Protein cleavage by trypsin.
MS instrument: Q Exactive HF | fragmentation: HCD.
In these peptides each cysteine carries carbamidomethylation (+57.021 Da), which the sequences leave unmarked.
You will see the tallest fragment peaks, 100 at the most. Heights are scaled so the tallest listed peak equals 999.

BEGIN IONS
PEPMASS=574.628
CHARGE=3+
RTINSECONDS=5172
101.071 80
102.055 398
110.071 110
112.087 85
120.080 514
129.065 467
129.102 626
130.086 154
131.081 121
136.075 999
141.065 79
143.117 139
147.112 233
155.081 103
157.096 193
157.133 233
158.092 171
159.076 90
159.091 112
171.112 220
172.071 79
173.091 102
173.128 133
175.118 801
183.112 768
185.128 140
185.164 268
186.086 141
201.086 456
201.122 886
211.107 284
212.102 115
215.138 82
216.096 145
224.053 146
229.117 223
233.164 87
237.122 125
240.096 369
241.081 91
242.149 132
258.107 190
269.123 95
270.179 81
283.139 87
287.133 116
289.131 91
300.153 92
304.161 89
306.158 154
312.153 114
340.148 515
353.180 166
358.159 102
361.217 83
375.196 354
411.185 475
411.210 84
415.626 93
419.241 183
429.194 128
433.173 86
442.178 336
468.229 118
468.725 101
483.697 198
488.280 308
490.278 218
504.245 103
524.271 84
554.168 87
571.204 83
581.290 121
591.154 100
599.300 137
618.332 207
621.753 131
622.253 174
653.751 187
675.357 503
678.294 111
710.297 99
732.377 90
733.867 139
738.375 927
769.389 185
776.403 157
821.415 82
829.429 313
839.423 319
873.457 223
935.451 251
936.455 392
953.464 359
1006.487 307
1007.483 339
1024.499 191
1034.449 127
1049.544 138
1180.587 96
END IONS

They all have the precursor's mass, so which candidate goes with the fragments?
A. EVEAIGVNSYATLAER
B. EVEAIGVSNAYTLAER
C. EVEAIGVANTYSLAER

EVEAIGVANTYSLAER, choice C. The number of matched b and y ions is 10 for A, 10 for B and 13 for C.

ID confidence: firm, 99%
Assignments:
- y1 +R, 175.12
- y2 +E, 304.16
- y3 +A, 375.20
- y4 +L, 488.28
- y6 +YS, 738.38
- y7 +T, 839.42
- y8 +N, 953.46
- y9 +A, 1024.50
- y11 +GV, 1180.59
- b2 +EV, 229.12
- b3 +E, 358.16
- b4 +A, 429.19
- b6 +IG, 599.30
- y1-17, 158.09
- y2-17, 287.13
- y7-18, 821.42
- y7-18(2+), 411.21
- y8-18, 935.45
- y8-18(2+), 468.23
- y8-17(2+), 468.73
- y9-18, 1006.49
- y9-17, 1007.48
- y9-17(2+), 504.25
- b2-18, 211.11
- b3-18, 340.15
- b4-18, 411.19
- b5-18, 524.27
- b6-18, 581.29
- a1, 102.06
- a2, 201.12
- GV-28 internal, 129.10
- IG-28 internal, 143.12
- GV internal, 157.10
- AI-28 internal, 157.13
- IG internal, 171.11
- EA-28 internal, 173.09
- AI internal, 185.13
- AN internal, 186.09
- EA internal, 201.09
- NT internal, 216.10
- AIG internal, 242.15
- IGV internal, 270.18
- VEA internal, 300.15
- imm R-17, 112.09
- imm Y, 136.08